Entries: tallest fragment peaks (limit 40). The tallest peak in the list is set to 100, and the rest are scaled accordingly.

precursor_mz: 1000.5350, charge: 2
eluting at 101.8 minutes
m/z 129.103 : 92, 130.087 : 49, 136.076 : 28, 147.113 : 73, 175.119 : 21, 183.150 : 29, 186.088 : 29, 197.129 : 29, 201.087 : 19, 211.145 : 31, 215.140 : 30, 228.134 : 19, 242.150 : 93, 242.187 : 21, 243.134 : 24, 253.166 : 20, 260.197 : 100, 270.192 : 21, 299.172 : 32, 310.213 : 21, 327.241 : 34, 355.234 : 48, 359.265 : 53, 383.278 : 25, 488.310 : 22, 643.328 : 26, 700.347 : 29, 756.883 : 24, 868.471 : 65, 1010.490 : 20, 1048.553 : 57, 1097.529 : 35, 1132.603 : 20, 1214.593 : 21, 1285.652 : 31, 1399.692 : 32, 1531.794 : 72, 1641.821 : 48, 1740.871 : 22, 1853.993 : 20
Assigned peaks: y(1) +K (147.113), y(2) +L (260.197), y(3) +V (359.265), y(4) +E (488.310), y(10) (1132.603), b(2) +LR (270.192), b(3) +L (383.278), b(7) (868.471), b(10) +MSQ (1214.593), b(11) +A (1285.652), b(11)(2+) (643.328), b(12) +N (1399.692), b(12)(2+) (700.347), b(13)(2+) +L (756.883), b(14) +E (1641.821), b(15) +V (1740.871), b(16) +L (1853.993), y(1)-H2O (129.103), y(1)-NH3 (130.087), y(2)-H2O (242.187), b(2)-NH3 (253.166), internal LP-CO (183.150), internal AN (186.088), internal LP (211.145), internal LE-CO (215.140), internal NL (228.134), internal LE (243.134), internal ANL (299.172)
Possible peptides:
1) LRLPLC[Carbamidomethyl]DMSQANLEVLK (confidence 99%)
Modified residues: carbamidomethylation on C6 | Chemical formula: C86H150N24O26S2 | Calculated monoisotopic mass: 1999.0595 Da | Mass error: -2.0 ppm | Intensity explained: 68%

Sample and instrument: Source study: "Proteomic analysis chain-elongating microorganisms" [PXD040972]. Experimental condition: organism: Clostridium kluyveri-dominated enrichment culture; material: cell pellet; medium: mineral medium. The peptides come from proteins digested with trypsin. How were the spectra acquired? On Q Exactive, using HCD.